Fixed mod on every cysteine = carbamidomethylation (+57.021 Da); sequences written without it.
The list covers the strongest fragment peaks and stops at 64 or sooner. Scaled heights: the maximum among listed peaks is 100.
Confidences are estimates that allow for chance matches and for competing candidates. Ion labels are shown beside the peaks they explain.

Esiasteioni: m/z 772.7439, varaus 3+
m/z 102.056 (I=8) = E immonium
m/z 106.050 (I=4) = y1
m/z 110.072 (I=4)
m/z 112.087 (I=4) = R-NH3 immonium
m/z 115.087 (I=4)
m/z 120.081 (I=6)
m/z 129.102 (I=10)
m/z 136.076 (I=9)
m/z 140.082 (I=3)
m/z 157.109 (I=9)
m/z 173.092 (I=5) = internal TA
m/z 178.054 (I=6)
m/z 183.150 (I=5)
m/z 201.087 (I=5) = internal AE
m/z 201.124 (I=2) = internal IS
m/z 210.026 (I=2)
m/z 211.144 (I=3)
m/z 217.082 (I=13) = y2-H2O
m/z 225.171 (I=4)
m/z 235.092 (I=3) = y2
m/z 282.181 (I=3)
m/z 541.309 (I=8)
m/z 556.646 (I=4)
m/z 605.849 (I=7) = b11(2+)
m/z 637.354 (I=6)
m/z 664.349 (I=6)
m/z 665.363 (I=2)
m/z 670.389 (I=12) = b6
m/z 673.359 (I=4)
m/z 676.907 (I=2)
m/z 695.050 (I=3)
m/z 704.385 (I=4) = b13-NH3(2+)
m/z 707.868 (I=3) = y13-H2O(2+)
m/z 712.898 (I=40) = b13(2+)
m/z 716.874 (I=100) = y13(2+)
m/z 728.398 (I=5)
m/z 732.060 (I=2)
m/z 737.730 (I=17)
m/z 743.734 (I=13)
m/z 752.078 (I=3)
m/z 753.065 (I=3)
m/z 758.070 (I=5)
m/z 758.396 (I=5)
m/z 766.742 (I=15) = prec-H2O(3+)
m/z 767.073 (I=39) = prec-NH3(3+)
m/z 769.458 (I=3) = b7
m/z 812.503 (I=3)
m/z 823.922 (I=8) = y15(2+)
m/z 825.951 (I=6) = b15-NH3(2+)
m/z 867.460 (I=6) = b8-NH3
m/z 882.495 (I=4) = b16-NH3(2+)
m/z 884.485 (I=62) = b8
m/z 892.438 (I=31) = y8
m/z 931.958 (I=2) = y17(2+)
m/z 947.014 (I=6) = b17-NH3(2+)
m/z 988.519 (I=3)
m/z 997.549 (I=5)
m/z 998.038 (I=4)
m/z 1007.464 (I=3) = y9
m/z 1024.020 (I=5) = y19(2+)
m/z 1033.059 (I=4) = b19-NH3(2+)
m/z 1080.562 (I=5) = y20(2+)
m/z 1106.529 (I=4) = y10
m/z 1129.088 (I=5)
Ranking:
  RLAISEVDLGRVDSRLETAES: near certain, 99%
Formula: C96H166N30O36 | Theoretical neutral mass: 2315.2081 Da | Explained intensity: 70% | Bonds covered: 11 of 20 | Specificity: one end was not made by the enzyme | Stretches of unproven order: A3-I4, S5-E6, L9-R11, S14-A19

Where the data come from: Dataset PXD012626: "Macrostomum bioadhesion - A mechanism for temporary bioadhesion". Sample source (organism): Macrostomum lignano. Proteins were proteolysed with Lys-N. Acquired on Q Exactive with HCD.